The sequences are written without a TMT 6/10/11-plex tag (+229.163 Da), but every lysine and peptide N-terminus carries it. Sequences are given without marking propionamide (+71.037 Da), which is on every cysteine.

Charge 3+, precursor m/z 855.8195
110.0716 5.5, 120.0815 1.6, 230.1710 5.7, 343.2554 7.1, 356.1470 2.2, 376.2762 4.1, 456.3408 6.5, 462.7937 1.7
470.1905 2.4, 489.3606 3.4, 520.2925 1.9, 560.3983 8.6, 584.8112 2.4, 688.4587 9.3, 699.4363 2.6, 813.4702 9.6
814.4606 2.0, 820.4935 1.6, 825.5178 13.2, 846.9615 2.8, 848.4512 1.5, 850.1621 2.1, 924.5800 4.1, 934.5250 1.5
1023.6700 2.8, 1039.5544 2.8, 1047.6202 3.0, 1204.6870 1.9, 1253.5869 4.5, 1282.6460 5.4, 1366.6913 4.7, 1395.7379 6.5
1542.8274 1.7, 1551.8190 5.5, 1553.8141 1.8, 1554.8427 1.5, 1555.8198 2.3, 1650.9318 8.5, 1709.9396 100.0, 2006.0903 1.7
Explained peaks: y1 +K 376.2762 | y2 +I 489.3606 | y3 +A 560.3983 | y4 +Q 688.4587 | y5 +H 825.5178 | y6 +V 924.5800 | y6 2+ 462.7937 | y7 +V 1023.6700 | b1 +I 343.2554 | b2 +L 456.3408 | b4 +NE 699.4363 | b5 +N 813.4702 | b7 +PE 1039.5544 | b9 +EN 1282.6460 | b10 +L 1395.7379 | b11 +F 1542.8274 | b15 2006.0903 | internal-PEE 356.1470 | internal-ENPE 470.1905 | imm(H) 110.0716 | imm(F) 120.0815 | tag ion 230.1710
Leading candidate: ILNENPEENLFVVHQAIK
Posterior probability: 0.99
Modified residues: only the fixed ones
Molecular formula: C111[13C]8H191N27[15N]2O33
Calculated mass: 2564.4368 Da
Precursor error: -0.1 ppm
Matched intensity: 42%
Cleavages seen: 14 of 17
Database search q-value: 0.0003
Stretches of unproven order: N3-E4, P6-E7, E8-N9

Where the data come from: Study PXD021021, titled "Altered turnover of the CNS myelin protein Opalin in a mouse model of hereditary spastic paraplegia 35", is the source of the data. This sample is of Mus musculus origin. Sample conditions: material: brain myelin; mixed conditions: wild type and FA2H knockout at 6, 13 and 17 months. Proteolysis was carried out with trypsin. Mass spectrometer: LTQ Orbitrap Velos. Processing: isotope clusters collapsed and converted to charge 1; other peaks left as measured.